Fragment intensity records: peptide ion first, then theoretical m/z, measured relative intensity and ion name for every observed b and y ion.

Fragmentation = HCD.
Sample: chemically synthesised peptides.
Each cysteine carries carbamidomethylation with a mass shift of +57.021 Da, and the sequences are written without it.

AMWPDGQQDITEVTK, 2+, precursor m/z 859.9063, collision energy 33
- (147.1128 1248) (y(1))
- (203.0849 890) (b(2))
- (248.1605 1990) (y(2))
- (347.2289 1163) (y(3))
- (389.1642 667) (b(3))
- (403.2187 290) (y(7) 2+)
- (476.2715 652) (y(4))
- (577.3192 1776) (y(5))
- (665.8279 10000) (y(12) 2+)
- (690.4033 1046) (y(6))
- (758.8676 2015) (y(13) 2+)
- (805.4302 1210) (y(7))
- (933.4888 1523) (y(8))
- (1118.5688 1725) (y(10))
- (1233.5957 1694) (y(11))
- (1330.6486 6470) (y(12))
- (1516.7278 422) (y(13))

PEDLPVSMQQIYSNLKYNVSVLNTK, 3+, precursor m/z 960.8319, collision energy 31
- (147.1128 261) (y(1))
- (227.1026 1790) (b(2))
- (248.1605 602) (y(2))
- (342.1296 10000) (b(3))
- (362.2034 1176) (y(3))
- (455.2137 3325) (b(4))
- (475.2875 1284) (y(4))
- (552.2664 515) (b(5))
- (574.3559 390) (y(5))
- (583.3324 132) (y(10) 2+)
- (639.8745 98) (y(11) 2+)
- (651.3348 519) (b(6))
- (661.3879 1088) (y(6))
- (738.3668 255) (b(7))
- (740.4119 145) (y(13) 2+)
- (760.4564 293) (y(7))
- (821.9436 221) (y(14) 2+)
- (874.4993 641) (y(8))
- (878.4856 168) (y(15) 2+)
- (942.5149 299) (y(16) 2+)
- (1006.5442 335) (y(17) 2+)
- (1037.5626 1116) (y(9))
- (1072.0645 308) (y(18) 2+)
- (1115.5804 788) (y(19) 2+)
- (1125.5245 233) (b(10))
- (1165.1146 289) (y(20) 2+)
- (1165.6576 944) (y(10))
- (1213.6410 3801) (y(21) 2+)
- (1238.6085 217) (b(11))
- (1270.1831 213) (y(22) 2+)
- (1278.7416 195) (y(11))
- (1327.6965 323) (y(23) 2+)
- (1392.2179 138) (y(24) 2+)
- (1479.8165 453) (y(13))
- (1642.8799 662) (y(14))
- (1755.9640 206) (y(15))

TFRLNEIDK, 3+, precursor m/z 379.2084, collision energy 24
- (147.1128 1135) (y(1))
- (188.1155 42) (y(3) 2+)
- (203.1159 432) (b(3) 2+)
- (249.1234 187) (b(2))
- (259.6579 41) (b(4) 2+)
- (262.1397 1694) (y(2))
- (309.6583 11) (y(5) 2+)
- (316.6794 174) (b(5) 2+)
- (375.2238 1100) (y(3))
- (381.2007 195) (b(6) 2+)
- (405.2245 384) (b(3))
- (437.7427 12) (b(7) 2+)
- (444.2509 4099) (y(7) 2+)
- (504.2664 665) (y(4))
- (517.7851 10000) (y(8) 2+)
- (618.3093 276) (y(5))
- (632.3515 505) (b(5))
- (731.3934 128) (y(6))
- (761.3940 547) (b(6))
- (874.4781 28) (b(7))

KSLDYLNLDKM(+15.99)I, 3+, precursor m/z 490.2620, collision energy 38
- (132.1019 1532) (y(1))
- (216.1343 797) (b(2))
- (279.1373 4165) (y(2))
- (329.2183 2945) (b(3))
- (407.2323 2860) (y(3))
- (444.2453 6759) (b(4))
- (474.2635 622) (b(8) 2+)
- (522.2592 3905) (y(4))
- (607.3086 10000) (b(5))
- (635.3433 1370) (y(5))
- (720.3926 2011) (b(6))
- (749.3862 1179) (y(6))
- (834.4356 940) (b(7))

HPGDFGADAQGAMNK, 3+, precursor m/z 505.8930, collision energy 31
- (131.0815 40) (y(2) 2+)
- (147.1128 1301) (y(1))
- (235.1190 4075) (b(2))
- (260.6310 136) (y(5) 2+)
- (261.1557 3411) (y(2))
- (277.6215 141) (b(5) 2+)
- (292.1404 174) (b(3))
- (306.1323 572) (b(6) 2+)
- (324.6603 309) (y(6) 2+)
- (341.6508 881) (b(7) 2+)
- (360.1789 122) (y(7) 2+)
- (392.1962 2242) (y(3))
- (399.1643 782) (b(8) 2+)
- (407.1674 1523) (b(4))
- (434.6828 394) (b(9) 2+)
- (463.2333 1234) (y(4))
- (498.7121 81) (b(10) 2+)
- (520.2548 10000) (y(5))
- (527.2228 633) (b(11) 2+)
- (554.2358 1707) (b(5))
- (611.2573 7612) (b(6))
- (648.3134 2534) (y(6))
- (682.2944 3806) (b(7))
- (719.3505 1575) (y(7))
- (797.3213 6646) (b(8))
- (834.3774 1092) (y(8))
- (868.3584 1632) (b(9))
- (962.4360 81) (y(10))
- (1124.4756 132) (b(12))

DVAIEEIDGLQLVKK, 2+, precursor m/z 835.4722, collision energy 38
- (147.1128 665) (y(1))
- (215.1026 9658) (b(2))
- (275.2078 1791) (y(2))
- (286.1397 10000) (b(3))
- (374.2762 991) (y(3))
- (399.2238 1152) (b(4))
- (450.7793 44) (y(8) 2+)
- (487.3603 1240) (y(4))
- (507.3213 57) (y(9) 2+)
- (528.2664 760) (b(5))
- (615.4188 765) (y(5))
- (636.3639 58) (y(11) 2+)
- (657.3090 836) (b(6))
- (728.5029 214) (y(6))
- (770.3931 241) (b(7))
- (785.5244 1853) (y(7))
- (900.5513 1726) (y(8))
- (942.4415 46) (b(9))
- (1013.6354 1133) (y(9))
- (1142.6780 1081) (y(10))
- (1271.7206 1565) (y(11))
- (1384.8046 334) (y(12))
- (1455.8417 176) (y(13))

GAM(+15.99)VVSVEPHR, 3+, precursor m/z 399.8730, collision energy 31
- (129.0659 1248) (b(2))
- (156.5926 173) (y(2) 2+)
- (175.1190 3098) (y(1))
- (205.1190 2195) (y(3) 2+)
- (269.6403 72) (y(4) 2+)
- (276.1013 2056) (b(3))
- (312.1779 1561) (y(2))
- (319.1745 177) (y(5) 2+)
- (362.6905 403) (y(6) 2+)
- (375.1697 589) (b(4))
- (409.2306 10000) (y(3))
- (412.2247 214) (y(7) 2+)
- (474.2381 198) (b(5))
- (538.2732 2476) (y(4))
- (561.2701 196) (b(6))
- (637.3416 1421) (y(5))
- (724.3737 5254) (y(6))
- (823.4421 1592) (y(7))
- (922.5105 155) (y(8))

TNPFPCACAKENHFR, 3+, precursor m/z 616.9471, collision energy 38
- (175.1190 3635) (y(1))
- (216.0979 4590) (b(2))
- (313.1506 216) (b(3))
- (322.1874 1511) (y(2))
- (459.2463 1035) (y(3))
- (531.2509 974) (y(8) 2+)
- (557.2719 191) (b(5))
- (566.7695 1920) (y(9) 2+)
- (573.2892 3254) (y(4))
- (638.7761 320) (b(11) 2+)
- (646.7848 4497) (y(10) 2+)
- (695.3112 10000) (y(11) 2+)
- (695.7975 6670) (b(12) 2+)
- (702.3318 3538) (y(5))
- (768.8454 900) (y(12) 2+)
- (817.3718 1138) (y(13) 2+)
- (830.4268 3240) (y(6))
- (901.4639 3420) (y(7))
- (1061.4945 3521) (y(8))
- (1132.5316 4629) (y(9))
- (1292.5623 1814) (y(10))
- (1389.6150 1780) (y(11))

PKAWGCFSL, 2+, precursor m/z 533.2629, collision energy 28
- (132.1019 7573) (y(1))
- (219.1339 10000) (y(2))
- (226.1550 2834) (b(2))
- (297.1921 1704) (b(3))
- (366.2024 1714) (y(3))
- (424.1996 995) (b(7) 2+)
- (467.7156 3569) (b(8) 2+)
- (483.2714 1836) (b(4))
- (526.2330 764) (y(4))
- (540.2929 702) (b(5))
- (700.3235 3826) (b(6))
- (769.3338 1192) (y(6))
- (840.3709 824) (y(7))
- (847.3920 7969) (b(7))
- (934.4240 4514) (b(8))
- (968.4658 1821) (y(8))

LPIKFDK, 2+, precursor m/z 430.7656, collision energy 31
- (147.1128 1522) (y(1))
- (211.1441 1732) (b(2))
- (262.1397 508) (y(2))
- (324.2282 103) (b(3))
- (325.6972 121) (y(5) 2+)
- (374.2236 10000) (y(6) 2+)
- (409.2082 2004) (y(3))
- (452.3231 102) (b(4))
- (537.3031 2617) (y(4))
- (599.3915 77) (b(5))
- (650.3872 2367) (y(5))
- (714.4185 268) (b(6))
- (747.4399 3398) (y(6))

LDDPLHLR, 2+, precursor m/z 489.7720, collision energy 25
- (175.1190 942) (y(1))
- (229.1183 3765) (b(2))
- (269.6766 74) (y(4) 2+)
- (288.2030 1537) (y(2))
- (318.2030 8013) (y(5) 2+)
- (344.1452 3687) (b(3))
- (375.7165 9658) (y(6) 2+)
- (425.2619 2754) (y(3))
- (433.2299 3374) (y(7) 2+)
- (441.1980 482) (b(4))
- (538.3460 1235) (y(4))
- (554.2820 387) (b(5))
- (635.3987 10000) (y(5))
- (691.3409 640) (b(6))
- (750.4257 4827) (y(6))
- (804.4250 482) (b(7))
- (865.4526 3484) (y(7))

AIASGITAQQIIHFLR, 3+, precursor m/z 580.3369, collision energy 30
- (175.1190 1267) (y(1))
- (185.1284 6299) (b(2))
- (256.1656 1345) (b(3))
- (288.2030 787) (y(2))
- (435.2714 1212) (y(3))
- (563.3300 1035) (y(9) 2+)
- (572.3303 3477) (y(4))
- (613.8538 4692) (y(10) 2+)
- (614.3508 3181) (b(7))
- (670.3959 762) (y(11) 2+)
- (685.4144 1886) (y(5))
- (698.9066 3145) (y(12) 2+)
- (742.4226 4888) (y(13) 2+)
- (777.9412 10000) (y(14) 2+)
- (798.4985 1564) (y(6))
- (926.5571 1261) (y(7))
- (1054.6156 1479) (y(8))
- (1125.6527 1481) (y(9))
- (1226.7004 1462) (y(10))